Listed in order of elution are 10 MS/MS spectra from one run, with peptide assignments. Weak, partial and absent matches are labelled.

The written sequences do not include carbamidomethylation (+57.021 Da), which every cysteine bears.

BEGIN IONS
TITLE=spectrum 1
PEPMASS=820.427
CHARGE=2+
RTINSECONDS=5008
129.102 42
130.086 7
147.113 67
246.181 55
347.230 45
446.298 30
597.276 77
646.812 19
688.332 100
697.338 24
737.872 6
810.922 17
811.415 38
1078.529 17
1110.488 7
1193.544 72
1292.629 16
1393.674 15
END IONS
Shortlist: {"AHRLEINEDDVTVK isolated at M+1": 0.90}
Mods: none
Theoretical neutral mass: 1637.8373 Da
Precursor neutral mass: 1638.839 Da (M+1 peak)
Residues the ladder does not order: A1-D9
Interpreted peaks: {"129.102": "y1-H2O", "130.086": "y1-NH3", "147.113": "y1", "246.181": "y2", "347.230": "y3", "446.298": "y4", "597.276": "b10++", "646.812": "b11++", "688.332": "b12-H2O++", "697.338": "b12++", "737.872": "b13-H2O++", "810.922": "precursor-H2O++", "811.415": "precursor-NH3++", "1078.529": "b9", "1193.544": "b10", "1292.629": "b11", "1393.674": "b12"}

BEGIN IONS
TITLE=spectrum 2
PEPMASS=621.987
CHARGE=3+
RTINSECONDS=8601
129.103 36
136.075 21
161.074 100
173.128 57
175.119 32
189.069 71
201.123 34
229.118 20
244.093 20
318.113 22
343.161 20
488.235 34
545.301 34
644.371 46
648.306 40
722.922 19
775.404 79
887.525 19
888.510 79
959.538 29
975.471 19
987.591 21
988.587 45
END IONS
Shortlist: {"RYEAQQQALMVLEQR isolated at M+1": 0.99}
Mods: none
Theoretical neutral mass: 1861.9469 Da
Precursor neutral mass: 1862.939 Da (M+1 peak)
Residues the ladder does not order: R1-Q5, L12-Q14
Interpreted peaks: {"136.075": "imm Y", "175.119": "y1", "488.235": "b8++", "545.301": "y4", "644.371": "y5", "648.306": "b5", "775.404": "y6", "888.510": "y7", "959.538": "y8", "975.471": "b8"}

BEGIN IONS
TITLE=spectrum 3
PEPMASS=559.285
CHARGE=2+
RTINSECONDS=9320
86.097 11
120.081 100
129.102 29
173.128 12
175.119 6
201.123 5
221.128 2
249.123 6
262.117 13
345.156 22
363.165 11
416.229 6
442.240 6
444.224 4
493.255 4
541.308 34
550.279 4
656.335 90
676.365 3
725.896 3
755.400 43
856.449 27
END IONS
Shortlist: {"GGFTVDVN(-17.03)GIR": 0.70}
Precursor neutral mass: 1116.555 Da
Interpreted peaks: {"86.097": "imm L/I", "120.081": "imm F", "173.128": "internal TV-CO", "175.119": "y1", "201.123": "internal TV", "221.128": "internal FT-CO", "249.123": "internal FT", "262.117": "b3", "345.156": "b4-H2O", "363.165": "b4", "442.240": "y4", "444.224": "b5-H2O", "493.255": "y9-H2O++", "541.308": "y5", "550.279": "precursor-H2O++", "656.335": "y6", "755.400": "y7", "856.449": "y8"}

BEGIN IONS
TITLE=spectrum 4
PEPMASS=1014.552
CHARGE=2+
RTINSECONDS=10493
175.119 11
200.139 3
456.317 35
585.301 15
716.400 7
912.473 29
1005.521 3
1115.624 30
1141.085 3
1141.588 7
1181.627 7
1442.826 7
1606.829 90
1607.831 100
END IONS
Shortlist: {"ALREDVLDVAVPMTATVAR isolated at M+1": 0.60}
Precursor neutral mass: 2027.089 Da (M+1 peak)
Interpreted peaks: {"175.119": "y1", "585.301": "b5", "912.473": "b8", "1005.521": "precursor-NH3++", "1115.624": "y11", "1442.826": "y14"}

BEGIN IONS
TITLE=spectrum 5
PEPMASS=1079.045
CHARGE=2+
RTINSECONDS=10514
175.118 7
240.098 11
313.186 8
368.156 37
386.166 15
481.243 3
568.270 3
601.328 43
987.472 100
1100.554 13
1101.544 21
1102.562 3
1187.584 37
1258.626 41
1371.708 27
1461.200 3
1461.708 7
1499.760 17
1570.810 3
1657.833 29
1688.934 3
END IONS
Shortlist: {"EQQISAQLASLPAASELEDR isolated at M+1": 0.99}
Mods: none
Theoretical neutral mass: 2155.0757 Da
Precursor neutral mass: 2156.075 Da (M+1 peak)
Residues the ladder does not order: E1-Q3, P12-D19
Interpreted peaks: {"175.118": "y1", "240.098": "b2-H2O", "313.186": "internal AQL", "368.156": "b3-H2O", "386.166": "b3", "481.243": "b4-H2O", "568.270": "b5-H2O", "987.472": "y9", "1100.554": "y10", "1187.584": "y11", "1258.626": "y12", "1371.708": "y13", "1499.760": "y14", "1570.810": "y15", "1657.833": "y16"}

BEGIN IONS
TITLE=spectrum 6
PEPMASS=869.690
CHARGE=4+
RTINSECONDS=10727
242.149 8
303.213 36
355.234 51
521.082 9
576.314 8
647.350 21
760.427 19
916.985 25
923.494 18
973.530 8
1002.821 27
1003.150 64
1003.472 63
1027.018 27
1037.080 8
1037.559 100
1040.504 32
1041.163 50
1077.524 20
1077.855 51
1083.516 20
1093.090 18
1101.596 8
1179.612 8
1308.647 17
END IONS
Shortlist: {"LLQLTEDNQHGTAPATLQAYEQQYLASADKR isolated at M+2": 0.85}
Mods: none
Theoretical neutral mass: 3472.7223 Da
Precursor neutral mass: 3474.731 Da (M+2 peak)
Residues the ladder does not order: L1-Q3, T5-A13, P14-Y20, S27-D29, K30-R31
Interpreted peaks: {"303.213": "y2", "355.234": "b3", "576.314": "y5", "647.350": "y6", "760.427": "y7", "923.494": "y8", "1002.821": "y27+++", "1003.150": "y27+++ M+1", "1027.018": "y18++", "1040.504": "y28+++", "1179.612": "y10", "1308.647": "y11"}

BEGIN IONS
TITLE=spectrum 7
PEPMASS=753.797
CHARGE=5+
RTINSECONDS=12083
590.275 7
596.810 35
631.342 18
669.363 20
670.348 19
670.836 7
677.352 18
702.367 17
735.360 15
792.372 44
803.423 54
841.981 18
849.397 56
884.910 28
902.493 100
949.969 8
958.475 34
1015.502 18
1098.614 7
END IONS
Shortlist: {"SRIQAEHGIEAFEDNAQAIDGADVIVLAVKPQVMK isolated at M+2": 0.60}
Precursor neutral mass: 3763.949 Da (M+2 peak)
Interpreted peaks: {"590.275": "b16+++", "596.810": "b11++", "670.348": "b12++", "792.372": "b14++", "841.981": "y16++", "849.397": "b15++", "884.910": "b16++"}

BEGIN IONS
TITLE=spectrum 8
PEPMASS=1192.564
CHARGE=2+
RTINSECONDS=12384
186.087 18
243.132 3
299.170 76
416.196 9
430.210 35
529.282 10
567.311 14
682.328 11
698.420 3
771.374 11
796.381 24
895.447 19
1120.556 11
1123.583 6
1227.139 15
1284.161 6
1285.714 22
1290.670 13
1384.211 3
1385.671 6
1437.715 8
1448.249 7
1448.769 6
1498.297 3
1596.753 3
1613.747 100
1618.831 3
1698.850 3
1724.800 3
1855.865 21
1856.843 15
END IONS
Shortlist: {"NAIMVNQPMFDDIVNN(+0.98)GLYSK": 0.98}
Mods: deamidation on N16
Theoretical neutral mass: 2383.1188 Da
Precursor neutral mass: 2383.113 Da
Residues the ladder does not order: N1-A2, N6-Q7, P8-M9, F10-I13, N15-N16, G17-K21
Interpreted peaks: {"186.087": "b2", "299.170": "b3", "430.210": "b4", "529.282": "b5", "567.311": "y5", "771.374": "b7", "796.381": "y7", "895.447": "y8", "1385.671": "y12", "1613.747": "y14", "1724.800": "y15-NH3", "1855.865": "y16", "1856.843": "b17-H2O"}

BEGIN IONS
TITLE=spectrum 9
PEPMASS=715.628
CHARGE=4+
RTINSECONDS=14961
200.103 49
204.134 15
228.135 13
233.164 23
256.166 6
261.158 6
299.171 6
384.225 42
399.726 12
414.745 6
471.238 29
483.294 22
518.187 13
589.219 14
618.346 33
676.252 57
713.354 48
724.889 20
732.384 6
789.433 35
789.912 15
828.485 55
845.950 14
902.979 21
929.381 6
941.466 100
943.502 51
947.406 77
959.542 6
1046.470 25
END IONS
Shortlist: {"LGRGVDDLDLNLEDFVQKVNSDLVGK isolated at M+1": 0.90}
Mods: none
Theoretical neutral mass: 2857.4822 Da
Precursor neutral mass: 2858.483 Da (M+1 peak)
Residues the ladder does not order: L1-D7, L8-D9, L12-E13, D14-Q17, K18-V19, S21-V24, G25-K26
Interpreted peaks: {"204.134": "y2", "471.238": "b9++", "618.346": "y6", "713.354": "b7", "724.889": "y13++", "732.384": "y7", "845.950": "y15++", "902.979": "y16++", "941.466": "b9", "959.542": "y9"}

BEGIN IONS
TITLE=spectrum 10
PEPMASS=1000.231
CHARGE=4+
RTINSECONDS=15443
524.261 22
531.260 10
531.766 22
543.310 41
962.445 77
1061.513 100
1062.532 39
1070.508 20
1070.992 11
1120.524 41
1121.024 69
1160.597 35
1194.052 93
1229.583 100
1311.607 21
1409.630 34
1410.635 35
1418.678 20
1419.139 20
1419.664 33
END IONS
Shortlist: {"DSFGLKEANVVGGTYAFTDNLSTSLYYSKVEDYWR isolated at M+2": 0.60}
Precursor neutral mass: 3996.895 Da (M+2 peak)
Interpreted peaks: {"524.261": "y3", "531.260": "b10++", "531.766": "b10++ M+1", "962.445": "b9", "1061.513": "b10", "1120.524": "y18++", "1121.024": "y18++ M+1", "1160.597": "b11", "1194.052": "y19++", "1229.583": "y20++", "1409.630": "y24-H2O++", "1418.678": "y24++"}

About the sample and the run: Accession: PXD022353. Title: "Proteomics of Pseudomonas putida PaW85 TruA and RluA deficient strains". Origin (species): Pseudomonas putida KT2440. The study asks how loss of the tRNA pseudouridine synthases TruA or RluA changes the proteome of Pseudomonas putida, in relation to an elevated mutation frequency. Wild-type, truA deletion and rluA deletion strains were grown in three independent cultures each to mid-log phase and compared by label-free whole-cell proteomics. The sample: strain: PaW85 (KT2440 isogenic); material: whole cells; genotype: rluA deletion; medium: M9 glucose + casamino acids; time: mid-log phase. Peptides were generated by digestion with trypsin. The measurements were made on LTQ Orbitrap XL.